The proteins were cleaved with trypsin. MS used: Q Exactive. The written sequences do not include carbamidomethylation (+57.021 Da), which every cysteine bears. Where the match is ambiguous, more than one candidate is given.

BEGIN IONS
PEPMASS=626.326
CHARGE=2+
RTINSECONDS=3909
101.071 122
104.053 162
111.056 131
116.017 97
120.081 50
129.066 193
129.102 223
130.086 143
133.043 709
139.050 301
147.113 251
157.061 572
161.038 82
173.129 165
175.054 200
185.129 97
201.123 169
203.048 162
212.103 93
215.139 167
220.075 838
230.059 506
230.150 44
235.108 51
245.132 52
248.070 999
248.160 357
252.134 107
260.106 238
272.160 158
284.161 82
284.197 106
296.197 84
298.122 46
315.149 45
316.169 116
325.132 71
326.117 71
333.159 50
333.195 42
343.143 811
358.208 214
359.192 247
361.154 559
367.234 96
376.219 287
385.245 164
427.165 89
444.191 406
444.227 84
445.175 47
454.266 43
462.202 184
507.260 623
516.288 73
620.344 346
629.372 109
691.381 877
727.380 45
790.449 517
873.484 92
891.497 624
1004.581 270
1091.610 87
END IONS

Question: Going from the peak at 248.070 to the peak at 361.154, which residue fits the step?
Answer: Between the peaks lies a gap of 113.084, matching leucine or isoleucine (L/I), for which the residue mass is 113.084.

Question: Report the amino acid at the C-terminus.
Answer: K (lysine).

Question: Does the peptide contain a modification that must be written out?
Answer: No.

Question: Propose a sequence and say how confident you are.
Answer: CSLTVALMQTK 99%

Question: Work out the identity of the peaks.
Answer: 101.071 (imm Q), 104.053 (imm M), 129.102 (y1-H2O), 130.086 (y1-NH3), 133.043 (a1), 147.113 (y1), 173.129 (int. SL-CO), 185.129 (int. AL), 201.123 (int. SL), 215.139 (int. LT), 220.075 (a2), 230.059 (b2-H2O), 230.150 (y2-H2O), 245.132 (int. LM), 248.070 (b2), 248.160 (y2), 260.106 (int. MQ), 272.160 (int. TVA), 284.197 (int. VAL), 316.169 (int. ALM), 333.159 (a3), 343.143 (b3-H2O), 358.208 (y3-H2O), 359.192 (y3-NH3), 361.154 (b3), 376.219 (y3), 385.245 (int. LTVA), 444.191 (b4-H2O), 444.227 (int. ALMQ), 462.202 (b4), 507.260 (y4), 620.344 (y5), 691.381 (y6), 727.380 (b7-H2O), 790.449 (y7), 873.484 (y8-H2O), 891.497 (y8), 1004.581 (y9), 1091.610 (y10)

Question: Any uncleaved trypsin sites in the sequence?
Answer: No.